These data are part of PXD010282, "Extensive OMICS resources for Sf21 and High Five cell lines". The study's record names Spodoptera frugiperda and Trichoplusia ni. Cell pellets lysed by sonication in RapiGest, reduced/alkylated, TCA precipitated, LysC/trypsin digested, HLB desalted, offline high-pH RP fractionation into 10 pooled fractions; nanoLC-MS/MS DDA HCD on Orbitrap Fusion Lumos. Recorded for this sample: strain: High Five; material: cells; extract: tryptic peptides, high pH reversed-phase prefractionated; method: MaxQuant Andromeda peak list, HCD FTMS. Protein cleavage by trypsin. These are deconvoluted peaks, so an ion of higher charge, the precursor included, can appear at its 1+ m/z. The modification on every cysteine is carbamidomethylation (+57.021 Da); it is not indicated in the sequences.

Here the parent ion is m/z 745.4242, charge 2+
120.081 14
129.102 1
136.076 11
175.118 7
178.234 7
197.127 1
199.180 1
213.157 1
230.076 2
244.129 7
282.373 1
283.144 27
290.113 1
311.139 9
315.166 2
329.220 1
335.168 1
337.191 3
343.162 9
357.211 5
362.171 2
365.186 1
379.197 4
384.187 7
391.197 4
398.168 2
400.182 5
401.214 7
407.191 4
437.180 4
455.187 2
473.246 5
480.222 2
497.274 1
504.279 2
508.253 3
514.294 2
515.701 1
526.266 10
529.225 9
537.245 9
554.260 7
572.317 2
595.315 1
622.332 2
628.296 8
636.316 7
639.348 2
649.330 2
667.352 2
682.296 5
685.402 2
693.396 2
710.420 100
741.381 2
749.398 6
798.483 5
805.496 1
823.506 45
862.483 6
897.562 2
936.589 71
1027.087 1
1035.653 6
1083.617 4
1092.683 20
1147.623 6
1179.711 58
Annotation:
710.420: y6
936.589: y8
1179.711: y11
823.506: y7
283.144: a2
1092.683: y10
120.081: immonium F
136.076: immonium Y
526.266: a5
311.139: b2
401.214: y3
244.129: internal SGV
554.260: b5
384.187: y3-NH3
175.118: y1
1035.653: y9
357.211: internal SGVI
437.180: b4-H2O
407.191: internal YSGV
693.396: y6-NH3
667.352: b6
455.187: b4
514.294: y4
398.168: b3
649.330: b6-H2O
639.348: a6
197.127: internal PV
805.496: y7-H2O
497.274: y4-NH3
213.157: internal VI
Match: FYSGVIIPVLPER
How sure: 99%
PTMs: none
Chemical formula: C72H112N16O18
Precursor mass error: -0.1 ppm
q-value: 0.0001
Observed mass: 1488.834 Da